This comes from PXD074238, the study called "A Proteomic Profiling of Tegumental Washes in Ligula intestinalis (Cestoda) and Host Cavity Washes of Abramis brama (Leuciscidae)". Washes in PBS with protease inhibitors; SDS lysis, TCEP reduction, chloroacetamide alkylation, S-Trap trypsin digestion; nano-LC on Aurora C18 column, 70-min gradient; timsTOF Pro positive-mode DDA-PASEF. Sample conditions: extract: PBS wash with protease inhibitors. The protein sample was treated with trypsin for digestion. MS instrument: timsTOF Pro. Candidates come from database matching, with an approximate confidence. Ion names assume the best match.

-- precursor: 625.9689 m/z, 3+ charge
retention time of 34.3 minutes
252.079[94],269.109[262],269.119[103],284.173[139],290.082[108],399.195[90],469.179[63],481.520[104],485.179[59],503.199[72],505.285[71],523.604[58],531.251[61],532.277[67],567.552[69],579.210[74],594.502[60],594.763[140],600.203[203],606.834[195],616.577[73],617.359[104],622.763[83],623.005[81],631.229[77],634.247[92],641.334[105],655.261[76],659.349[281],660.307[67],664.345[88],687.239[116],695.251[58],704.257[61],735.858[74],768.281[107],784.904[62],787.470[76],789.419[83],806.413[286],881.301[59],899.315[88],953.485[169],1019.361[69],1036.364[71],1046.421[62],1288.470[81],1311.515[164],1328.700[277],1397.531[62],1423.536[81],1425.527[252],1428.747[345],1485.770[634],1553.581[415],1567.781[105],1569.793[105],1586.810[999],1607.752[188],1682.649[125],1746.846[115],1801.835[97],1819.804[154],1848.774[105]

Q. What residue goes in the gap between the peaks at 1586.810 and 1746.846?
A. Measured gap 160.036 versus residue mass 160.031: a match to cysteine (C) with carbamidomethylation.

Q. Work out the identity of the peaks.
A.
mz,ion
290.082,b2
606.834,y11^2
617.359,y5
664.345,y12^2
784.904,y15-H2O^2
787.470,y7
1428.747,y13
1485.770,y14
1569.793,y15-NH3
1586.810,y15
1746.846,y16

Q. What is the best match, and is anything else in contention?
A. EC(cam)TGTDGRPDAVITLDR [99%]

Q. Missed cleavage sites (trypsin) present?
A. There are none.

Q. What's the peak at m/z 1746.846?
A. Ion: y16. m/z: 1746.846. Corresponds to the last 16 residues (CTGTDGRPDAVITLDR), charge 1+.

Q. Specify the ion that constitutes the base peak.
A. The signal at m/z 1586.810 is annotated y15: the last 15 residues (TGTDGRPDAVITLDR), charge 1+.